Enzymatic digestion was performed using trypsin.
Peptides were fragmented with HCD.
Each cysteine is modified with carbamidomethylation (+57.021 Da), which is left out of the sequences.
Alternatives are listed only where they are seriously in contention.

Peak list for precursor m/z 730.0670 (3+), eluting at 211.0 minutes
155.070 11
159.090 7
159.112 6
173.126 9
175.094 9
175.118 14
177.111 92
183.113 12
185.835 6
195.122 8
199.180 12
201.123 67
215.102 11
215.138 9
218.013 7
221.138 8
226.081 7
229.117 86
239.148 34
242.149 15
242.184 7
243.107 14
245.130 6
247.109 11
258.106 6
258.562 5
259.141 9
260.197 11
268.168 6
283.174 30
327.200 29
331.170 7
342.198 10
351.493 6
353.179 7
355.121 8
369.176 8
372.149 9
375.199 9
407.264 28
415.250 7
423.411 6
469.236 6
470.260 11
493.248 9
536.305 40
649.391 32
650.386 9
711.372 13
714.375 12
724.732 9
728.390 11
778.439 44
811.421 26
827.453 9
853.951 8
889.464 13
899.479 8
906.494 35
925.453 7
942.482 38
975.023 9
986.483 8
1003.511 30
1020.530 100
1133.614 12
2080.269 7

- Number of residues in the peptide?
  Length: 18 residues.

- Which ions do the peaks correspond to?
  260.197  y2
407.264  y3
536.305  y4
649.391  y5
778.439  y6
906.494  y7
1020.530  y8
1133.614  y9
229.117  b2
342.198  b3
470.260  b4
728.390  b6
827.453  b7
942.482  b8
242.184  y2-H2O
889.464  y7-NH3
1003.511  y8-NH3
711.372  b6-NH3
925.453  b8-NH3
201.123  a2
215.102  int(VD)
242.149  int(LQ)
243.107  int(NQ)
258.106  int(QE)
259.141  int(SK[Carbamyl])
372.149  int(NQE)

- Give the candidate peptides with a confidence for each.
  VELQSK[Carbamyl]VDLLNQEIEFLK, confident

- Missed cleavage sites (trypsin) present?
  Count: 0.